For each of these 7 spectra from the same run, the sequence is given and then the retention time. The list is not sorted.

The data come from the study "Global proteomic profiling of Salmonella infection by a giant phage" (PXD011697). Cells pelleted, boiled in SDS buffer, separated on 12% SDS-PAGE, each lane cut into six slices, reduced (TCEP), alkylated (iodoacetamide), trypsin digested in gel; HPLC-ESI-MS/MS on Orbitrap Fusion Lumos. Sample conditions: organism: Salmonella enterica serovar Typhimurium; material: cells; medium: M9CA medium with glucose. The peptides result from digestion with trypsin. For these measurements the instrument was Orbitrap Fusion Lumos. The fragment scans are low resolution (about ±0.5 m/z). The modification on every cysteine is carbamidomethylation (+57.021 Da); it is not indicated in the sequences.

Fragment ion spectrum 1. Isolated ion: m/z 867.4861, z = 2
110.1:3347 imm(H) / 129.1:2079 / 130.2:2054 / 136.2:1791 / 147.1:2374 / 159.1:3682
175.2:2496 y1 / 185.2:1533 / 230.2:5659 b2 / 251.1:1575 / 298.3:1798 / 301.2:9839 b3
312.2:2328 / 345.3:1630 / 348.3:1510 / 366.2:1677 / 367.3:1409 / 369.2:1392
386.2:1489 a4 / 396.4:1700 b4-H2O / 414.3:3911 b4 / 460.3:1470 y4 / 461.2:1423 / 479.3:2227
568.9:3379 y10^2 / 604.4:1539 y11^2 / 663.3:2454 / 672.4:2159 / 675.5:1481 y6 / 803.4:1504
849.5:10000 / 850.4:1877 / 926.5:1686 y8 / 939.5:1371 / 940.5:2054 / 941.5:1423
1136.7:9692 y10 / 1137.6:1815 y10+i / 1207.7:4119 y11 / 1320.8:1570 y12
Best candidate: TQALLAPLNHSQTALR
Est. probability: 99%
Retention time: 54.3 min

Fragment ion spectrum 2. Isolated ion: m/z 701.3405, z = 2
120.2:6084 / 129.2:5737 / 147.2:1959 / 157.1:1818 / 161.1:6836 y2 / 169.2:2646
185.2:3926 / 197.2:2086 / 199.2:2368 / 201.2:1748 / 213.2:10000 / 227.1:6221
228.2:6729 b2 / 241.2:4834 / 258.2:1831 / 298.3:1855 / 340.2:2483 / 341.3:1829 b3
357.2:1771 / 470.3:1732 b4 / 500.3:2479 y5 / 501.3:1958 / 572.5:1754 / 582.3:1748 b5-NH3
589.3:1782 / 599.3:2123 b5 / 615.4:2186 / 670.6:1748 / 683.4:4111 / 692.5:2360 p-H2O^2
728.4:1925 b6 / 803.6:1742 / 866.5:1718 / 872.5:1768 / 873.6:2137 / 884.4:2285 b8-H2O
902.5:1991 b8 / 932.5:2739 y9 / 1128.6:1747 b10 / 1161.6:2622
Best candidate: LNIEEESSPEIAA
Est. probability: 99%
Retention time: 61.0 min

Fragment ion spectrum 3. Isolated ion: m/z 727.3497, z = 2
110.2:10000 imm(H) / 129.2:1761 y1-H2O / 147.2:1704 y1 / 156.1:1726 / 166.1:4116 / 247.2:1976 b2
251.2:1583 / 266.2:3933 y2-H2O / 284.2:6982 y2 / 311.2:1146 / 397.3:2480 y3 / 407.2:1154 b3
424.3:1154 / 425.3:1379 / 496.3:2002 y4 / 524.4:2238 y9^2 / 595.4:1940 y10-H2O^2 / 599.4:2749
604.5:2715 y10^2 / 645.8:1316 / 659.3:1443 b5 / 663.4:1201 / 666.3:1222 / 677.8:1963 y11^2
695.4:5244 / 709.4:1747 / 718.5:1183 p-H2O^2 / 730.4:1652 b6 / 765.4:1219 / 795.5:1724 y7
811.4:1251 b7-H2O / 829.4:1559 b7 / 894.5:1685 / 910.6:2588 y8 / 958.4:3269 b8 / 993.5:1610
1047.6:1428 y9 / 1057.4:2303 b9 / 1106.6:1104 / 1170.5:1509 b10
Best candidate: VM(+15.99)CHDAVEVLHK
Est. probability: 99%
Retention time: 38.3 min

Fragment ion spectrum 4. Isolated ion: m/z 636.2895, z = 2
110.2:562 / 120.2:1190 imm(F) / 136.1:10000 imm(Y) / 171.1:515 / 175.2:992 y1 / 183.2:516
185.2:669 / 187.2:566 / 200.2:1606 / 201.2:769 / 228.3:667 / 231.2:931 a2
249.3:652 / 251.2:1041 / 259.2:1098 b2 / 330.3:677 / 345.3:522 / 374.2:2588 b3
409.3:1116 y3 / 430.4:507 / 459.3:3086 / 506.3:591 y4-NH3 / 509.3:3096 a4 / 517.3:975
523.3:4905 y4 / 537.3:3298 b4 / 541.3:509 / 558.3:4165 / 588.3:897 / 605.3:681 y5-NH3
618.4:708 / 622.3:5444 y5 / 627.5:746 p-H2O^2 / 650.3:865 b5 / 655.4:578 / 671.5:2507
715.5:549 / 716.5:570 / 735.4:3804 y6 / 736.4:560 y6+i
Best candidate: (-17.03)-QFDYLVNSM(+15.99)R
Est. probability: 99%
Retention time: 71.3 min

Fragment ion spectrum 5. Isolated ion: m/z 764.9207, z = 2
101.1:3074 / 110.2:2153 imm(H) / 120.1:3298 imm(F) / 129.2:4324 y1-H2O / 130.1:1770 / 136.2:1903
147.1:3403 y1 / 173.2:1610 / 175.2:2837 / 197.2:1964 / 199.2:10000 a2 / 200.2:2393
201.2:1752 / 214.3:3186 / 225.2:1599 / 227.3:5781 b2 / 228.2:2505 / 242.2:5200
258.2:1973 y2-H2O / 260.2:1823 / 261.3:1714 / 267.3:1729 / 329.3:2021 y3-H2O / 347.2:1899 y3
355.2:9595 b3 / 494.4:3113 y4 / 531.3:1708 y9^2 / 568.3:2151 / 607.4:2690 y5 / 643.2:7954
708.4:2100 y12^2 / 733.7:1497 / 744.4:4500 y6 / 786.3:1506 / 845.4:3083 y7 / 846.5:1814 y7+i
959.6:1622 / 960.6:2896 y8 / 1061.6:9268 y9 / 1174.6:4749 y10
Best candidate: ILQITDTHLFAEK
Est. probability: 99%
Retention time: 68.3 min

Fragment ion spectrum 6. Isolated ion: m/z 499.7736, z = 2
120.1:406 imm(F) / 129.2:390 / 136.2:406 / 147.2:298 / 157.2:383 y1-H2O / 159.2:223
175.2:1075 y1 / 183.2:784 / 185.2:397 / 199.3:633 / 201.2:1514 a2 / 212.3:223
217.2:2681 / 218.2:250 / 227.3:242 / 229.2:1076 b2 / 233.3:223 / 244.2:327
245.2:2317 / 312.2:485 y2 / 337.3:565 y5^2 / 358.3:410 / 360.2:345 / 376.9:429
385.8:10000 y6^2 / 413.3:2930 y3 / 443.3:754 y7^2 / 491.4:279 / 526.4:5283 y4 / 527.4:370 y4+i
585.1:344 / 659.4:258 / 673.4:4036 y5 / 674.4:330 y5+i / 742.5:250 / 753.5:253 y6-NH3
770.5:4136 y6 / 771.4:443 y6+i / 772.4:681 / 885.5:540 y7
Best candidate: LDPFITHR
Est. probability: 99%
Retention time: 42.9 min

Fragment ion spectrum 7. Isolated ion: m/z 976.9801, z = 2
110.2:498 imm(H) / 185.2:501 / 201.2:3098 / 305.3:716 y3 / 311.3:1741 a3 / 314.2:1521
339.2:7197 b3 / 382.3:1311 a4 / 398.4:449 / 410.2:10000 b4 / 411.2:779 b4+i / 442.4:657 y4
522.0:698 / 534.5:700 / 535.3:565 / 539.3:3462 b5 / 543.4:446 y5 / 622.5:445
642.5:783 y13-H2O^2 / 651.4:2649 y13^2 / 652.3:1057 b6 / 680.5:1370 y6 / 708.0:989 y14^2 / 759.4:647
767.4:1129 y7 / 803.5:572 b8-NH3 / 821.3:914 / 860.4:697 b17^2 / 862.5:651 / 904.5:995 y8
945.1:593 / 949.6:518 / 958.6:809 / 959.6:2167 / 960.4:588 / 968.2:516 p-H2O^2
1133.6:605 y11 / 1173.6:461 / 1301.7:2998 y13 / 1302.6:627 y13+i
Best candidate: (-17.03)-QNLAELPASAAHSHTHASK
Est. probability: 99%
Retention time: 43.0 min